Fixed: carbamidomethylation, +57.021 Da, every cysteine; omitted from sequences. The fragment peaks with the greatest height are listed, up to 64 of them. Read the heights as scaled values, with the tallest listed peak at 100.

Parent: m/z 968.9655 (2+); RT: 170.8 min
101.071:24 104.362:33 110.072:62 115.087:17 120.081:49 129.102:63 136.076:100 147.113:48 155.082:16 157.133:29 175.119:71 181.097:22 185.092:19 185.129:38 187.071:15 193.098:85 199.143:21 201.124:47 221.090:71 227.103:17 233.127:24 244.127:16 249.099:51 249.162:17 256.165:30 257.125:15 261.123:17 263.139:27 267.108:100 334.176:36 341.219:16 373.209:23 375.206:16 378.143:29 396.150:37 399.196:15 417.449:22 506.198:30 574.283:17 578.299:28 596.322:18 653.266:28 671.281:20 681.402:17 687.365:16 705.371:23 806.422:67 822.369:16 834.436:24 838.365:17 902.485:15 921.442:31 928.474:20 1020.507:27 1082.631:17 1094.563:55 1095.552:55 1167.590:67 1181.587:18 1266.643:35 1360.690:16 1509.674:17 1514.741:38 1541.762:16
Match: EHEQFVFVDTPGFQTR
Est. probability: 99%
Elemental formula: C88H125N23O27
Matched intensity: 38%
Bond coverage: 9 of 15
Protein: GTPase Era (era, Q7WD33)
Protein positions: 54-69
Species: Bordetella bronchiseptica
Neutral mass: 1935.916 Da
Labelled peaks: y1 = 175.119; y6 = 705.371; y7 = 806.422; y8 = 921.442; y9 = 1020.507; y10 = 1167.590; y11 = 1266.643; y13 = 1541.762; b2 = 267.108; b3 = 396.150; b5 = 671.281; y6-H2O = 687.365; b2-H2O = 249.099; b3-H2O = 378.143; b4-H2O = 506.198; b5-H2O = 653.266; b14-H2O^2 = 822.369; immonium Q = 101.071; immonium H = 110.072; immonium F = 120.081

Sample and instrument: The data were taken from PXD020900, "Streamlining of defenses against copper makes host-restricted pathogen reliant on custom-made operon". Sample from Bordetella bronchiseptica. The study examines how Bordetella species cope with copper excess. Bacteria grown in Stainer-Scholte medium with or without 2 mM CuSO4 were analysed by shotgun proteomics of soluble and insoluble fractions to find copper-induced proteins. Conditions of this sample: material: cells; medium: Stainer-Scholte medium. Proteins were subjected to digestion with trypsin. Recorded on Q Exactive.